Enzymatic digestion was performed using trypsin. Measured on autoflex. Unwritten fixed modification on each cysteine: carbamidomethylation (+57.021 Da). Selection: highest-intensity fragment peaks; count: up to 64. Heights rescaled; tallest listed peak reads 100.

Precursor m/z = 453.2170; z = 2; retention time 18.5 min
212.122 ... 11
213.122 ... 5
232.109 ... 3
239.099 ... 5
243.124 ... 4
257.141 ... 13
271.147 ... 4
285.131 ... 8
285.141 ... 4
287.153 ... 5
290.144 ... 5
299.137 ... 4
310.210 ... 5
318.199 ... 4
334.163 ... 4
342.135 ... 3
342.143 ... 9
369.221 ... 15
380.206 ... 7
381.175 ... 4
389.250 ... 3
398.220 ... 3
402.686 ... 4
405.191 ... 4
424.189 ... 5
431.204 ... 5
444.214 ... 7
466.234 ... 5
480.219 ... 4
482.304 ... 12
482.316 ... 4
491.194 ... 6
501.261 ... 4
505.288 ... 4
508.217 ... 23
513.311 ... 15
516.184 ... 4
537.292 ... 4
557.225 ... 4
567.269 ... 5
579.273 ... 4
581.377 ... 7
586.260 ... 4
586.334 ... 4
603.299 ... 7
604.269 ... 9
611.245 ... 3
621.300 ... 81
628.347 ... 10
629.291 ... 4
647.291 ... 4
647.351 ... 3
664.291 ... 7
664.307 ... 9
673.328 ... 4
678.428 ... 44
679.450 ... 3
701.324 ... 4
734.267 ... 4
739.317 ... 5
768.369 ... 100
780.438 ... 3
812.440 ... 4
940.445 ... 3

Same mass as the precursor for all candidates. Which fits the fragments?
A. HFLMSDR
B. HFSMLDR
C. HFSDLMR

The answer is A. Matched b and y fragment ions: 6 for A, 4 for B and 3 for C.

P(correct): 0.95
Ions assigned:
257.141  a2
285.131  b2
290.144  y2
380.206  b3-H2O
398.220  b3
444.214  precursor-H2O++
491.194  y4-NH3
508.217  y4
604.269  y5-NH3
621.300  y5
768.369  y6
Likely co-fragmented peptide: KVPVIPPR, charge 2, m/z 453.30; its peaks: y3 369.221, y4 482.304, y5 581.377, y6 678.428